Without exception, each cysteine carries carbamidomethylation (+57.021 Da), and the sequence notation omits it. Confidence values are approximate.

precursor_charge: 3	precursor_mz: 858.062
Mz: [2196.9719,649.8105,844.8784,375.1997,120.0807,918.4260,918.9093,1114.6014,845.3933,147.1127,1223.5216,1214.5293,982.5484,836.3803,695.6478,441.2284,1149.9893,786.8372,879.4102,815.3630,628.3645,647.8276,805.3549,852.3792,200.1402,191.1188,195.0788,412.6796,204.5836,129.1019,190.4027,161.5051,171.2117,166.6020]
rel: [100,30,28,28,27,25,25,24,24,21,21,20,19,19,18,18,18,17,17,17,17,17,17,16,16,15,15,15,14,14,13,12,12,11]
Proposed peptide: ENDRNRDGLIDFNEFMTETQK
Chance of being right: 0.90
Bond coverage: 5 of 20 | Taxon: Trichoplusia ni | Observed mass: 2571.164 Da | Order not shown by the fragments: E1-D11, F12-E14, M16-E18, T19-Q20
Annotated peaks: 120.0807 F immonium, 129.1019 y1-H2O, 147.1127 y1, 649.8105 b11²⁺, 836.3803 b14-NH3²⁺, 844.8784 b14²⁺, 852.3792 precursor-NH3³⁺, 918.4260 b15²⁺, 2196.9719 b18

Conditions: The study's record names Spodoptera frugiperda and Trichoplusia ni. Sample details: strain: High Five; material: cells; extract: tryptic peptides, high pH reversed-phase prefractionated; method: MaxQuant Andromeda peak list, HCD FTMS. Peptides were produced with trypsin as the protease. Multiply charged fragments may be listed at their singly charged m/z, since the data were charge-deconvoluted.